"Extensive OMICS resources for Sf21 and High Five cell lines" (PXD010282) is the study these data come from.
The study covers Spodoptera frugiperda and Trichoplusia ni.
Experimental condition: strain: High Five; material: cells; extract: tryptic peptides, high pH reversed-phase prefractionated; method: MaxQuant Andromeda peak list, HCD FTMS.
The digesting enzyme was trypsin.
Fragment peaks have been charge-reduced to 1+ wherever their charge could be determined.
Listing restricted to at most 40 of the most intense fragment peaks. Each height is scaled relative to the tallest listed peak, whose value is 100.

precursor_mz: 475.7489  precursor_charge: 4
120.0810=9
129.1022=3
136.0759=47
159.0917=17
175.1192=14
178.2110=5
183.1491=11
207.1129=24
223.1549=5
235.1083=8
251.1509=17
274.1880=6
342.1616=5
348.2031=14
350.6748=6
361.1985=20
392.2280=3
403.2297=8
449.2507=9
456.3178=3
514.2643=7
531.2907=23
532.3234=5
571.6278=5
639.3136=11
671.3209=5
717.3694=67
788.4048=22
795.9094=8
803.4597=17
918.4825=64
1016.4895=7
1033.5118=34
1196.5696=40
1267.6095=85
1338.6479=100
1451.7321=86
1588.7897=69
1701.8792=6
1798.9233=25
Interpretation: TPLHLAAYDDRLEVMR (confidence 99%)
Mods: none | Elemental formula: C83H134N24O25S | Share of listed intensity explained: 82% | Backbone bonds with an ion: 11 of 15 | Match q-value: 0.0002 | Precursor neutral mass: 1898.966 Da | Residues whose order the peaks leave open: R11-M15
Interpreted peaks:
* 136.0759 = Imm-Y
* 175.1192 = y1
* 207.1129 = internal AY-28
* 223.1549 = internal LH-28
* 235.1083 = internal AY
* 251.1509 = internal LH
* 348.2031 = internal PLH
* 449.2507 = b4
* 514.2643 = internal DRLE
* 532.3234 = internal PLHLA
* 717.3694 = y12-18^2
* 803.4597 = y6
* 918.4825 = y7
* 1016.4895 = y8-17
* 1033.5118 = y8
* 1196.5696 = y9
* 1267.6095 = y10
* 1338.6479 = y11
* 1451.7321 = y12
* 1588.7897 = y13
* 1701.8792 = y14
* 1798.9233 = y15